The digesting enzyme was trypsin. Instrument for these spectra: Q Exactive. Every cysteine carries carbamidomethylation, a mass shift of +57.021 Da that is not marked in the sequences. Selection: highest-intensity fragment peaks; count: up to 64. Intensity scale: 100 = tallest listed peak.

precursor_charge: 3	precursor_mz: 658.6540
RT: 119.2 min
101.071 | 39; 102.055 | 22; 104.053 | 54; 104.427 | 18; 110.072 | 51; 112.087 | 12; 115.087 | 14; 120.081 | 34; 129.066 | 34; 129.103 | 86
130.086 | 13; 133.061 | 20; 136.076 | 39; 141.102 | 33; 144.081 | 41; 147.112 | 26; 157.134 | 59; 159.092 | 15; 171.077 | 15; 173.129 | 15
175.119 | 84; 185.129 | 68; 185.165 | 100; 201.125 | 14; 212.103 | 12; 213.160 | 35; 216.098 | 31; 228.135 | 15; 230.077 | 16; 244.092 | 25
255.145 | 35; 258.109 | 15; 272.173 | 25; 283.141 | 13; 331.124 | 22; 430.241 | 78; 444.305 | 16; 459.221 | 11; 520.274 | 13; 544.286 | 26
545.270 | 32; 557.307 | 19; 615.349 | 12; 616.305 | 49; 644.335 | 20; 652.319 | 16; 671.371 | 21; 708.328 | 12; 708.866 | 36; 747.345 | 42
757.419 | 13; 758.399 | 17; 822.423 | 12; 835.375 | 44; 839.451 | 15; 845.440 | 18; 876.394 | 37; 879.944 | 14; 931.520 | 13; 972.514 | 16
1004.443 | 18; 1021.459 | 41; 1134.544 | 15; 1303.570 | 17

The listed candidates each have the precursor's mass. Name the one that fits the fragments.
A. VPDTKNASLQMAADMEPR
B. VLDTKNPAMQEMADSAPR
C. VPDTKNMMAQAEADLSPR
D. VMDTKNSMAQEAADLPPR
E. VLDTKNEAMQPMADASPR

Option B: VLDTKNPAMQEMADSAPR. Matched b and y ions stand at 2 for A, 12 for B, 3 for C, 2 for D and 9 for E.

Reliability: 99%
Peak identities:
  175.119 y1
  272.173 y2
  430.241 y4
  545.270 y5
  616.305 y6
  747.345 y7
  876.394 y8
  1004.443 y9
  1303.570 y12
  213.160 b2
  671.371 b6
  839.451 b8
  255.145 y2-NH3
  822.423 b8-NH3
  185.165 a2
  283.141 int. NPA
  459.221 int. DTKN
  101.071 immonium Q
  102.055 immonium E
  104.053 immonium M
  112.087 immonium R-NH3